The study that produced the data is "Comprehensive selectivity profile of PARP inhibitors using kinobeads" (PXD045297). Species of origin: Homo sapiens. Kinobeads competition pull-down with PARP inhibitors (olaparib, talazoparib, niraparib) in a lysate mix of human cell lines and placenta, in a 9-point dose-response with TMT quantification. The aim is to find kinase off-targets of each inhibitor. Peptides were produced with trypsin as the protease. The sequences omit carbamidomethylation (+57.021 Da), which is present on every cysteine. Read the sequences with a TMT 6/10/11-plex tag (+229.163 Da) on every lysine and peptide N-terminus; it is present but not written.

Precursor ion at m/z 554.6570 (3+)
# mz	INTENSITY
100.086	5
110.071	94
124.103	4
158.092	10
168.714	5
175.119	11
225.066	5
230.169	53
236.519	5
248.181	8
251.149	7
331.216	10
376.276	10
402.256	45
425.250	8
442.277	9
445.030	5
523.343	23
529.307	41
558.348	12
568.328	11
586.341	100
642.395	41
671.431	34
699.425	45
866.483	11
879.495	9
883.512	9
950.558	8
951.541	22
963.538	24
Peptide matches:
- TAPSIPSHLSPGLR	99%
Chemical formula: C71[13C]4H125N20[15N]O21
Error: +1.7 ppm
Share of listed intensity explained: 84%
Bonds covered: 10 of 13
From protein: Mitogen-activated protein kinase kinase kinase 1 (MAP3K1, Q13233)
Species: Homo sapiens
Termini: one end was not made by the enzyme
Peak annotations:
immonium H	110.071
y1-17	158.092
y1	175.119
cleaved tag	230.169
internal-HL	251.149
b1	331.216
b2	402.256
y4-17	425.250
y4	442.277
y5	529.307
a4	558.348
b4-18	568.328
b4	586.341
y6	642.395
a5	671.431
b5	699.425
y8	866.483
b7	883.512
y9	963.538